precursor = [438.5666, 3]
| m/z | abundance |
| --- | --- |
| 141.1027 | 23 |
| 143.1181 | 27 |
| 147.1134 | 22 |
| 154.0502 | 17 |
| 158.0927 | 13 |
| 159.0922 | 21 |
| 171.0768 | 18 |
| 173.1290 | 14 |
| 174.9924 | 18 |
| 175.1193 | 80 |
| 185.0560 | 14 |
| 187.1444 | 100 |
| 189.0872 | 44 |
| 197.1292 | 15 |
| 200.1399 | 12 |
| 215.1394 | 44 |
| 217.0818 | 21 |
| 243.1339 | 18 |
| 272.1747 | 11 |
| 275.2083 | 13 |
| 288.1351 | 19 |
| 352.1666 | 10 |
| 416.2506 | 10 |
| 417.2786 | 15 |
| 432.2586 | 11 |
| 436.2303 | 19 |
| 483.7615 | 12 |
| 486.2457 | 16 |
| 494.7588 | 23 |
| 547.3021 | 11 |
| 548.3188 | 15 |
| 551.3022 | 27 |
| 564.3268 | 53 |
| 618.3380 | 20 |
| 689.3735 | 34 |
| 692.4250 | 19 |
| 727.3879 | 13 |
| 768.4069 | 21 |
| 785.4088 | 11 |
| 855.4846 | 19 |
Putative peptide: SELEYKFNRK, confident, 99%
Theoretical neutral mass: 1312.6776 Da
Error: +0.3 ppm
Matched intensity: 22%
Bonds covered: 5 of 9
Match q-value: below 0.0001
Organism: Equus caballus
Measured neutral mass: 1312.678 Da
Residues whose order the peaks leave open: S1-E2, L3-E4, F7-R9
Interpreted peaks: 147.1134 = y1, 564.3268 = y4, 692.4250 = y5, 855.4846 = y6, 217.0818 = b2, 547.3021 = y4-NH3, 483.7615 = y7-H2O²⁺, 189.0872 = a2

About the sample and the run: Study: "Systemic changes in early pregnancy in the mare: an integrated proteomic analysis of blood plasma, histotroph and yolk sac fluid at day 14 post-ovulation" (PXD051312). The sample analysed here came from Equus caballus. Protein cleavage by trypsin. Note that fragmentation was by HCD.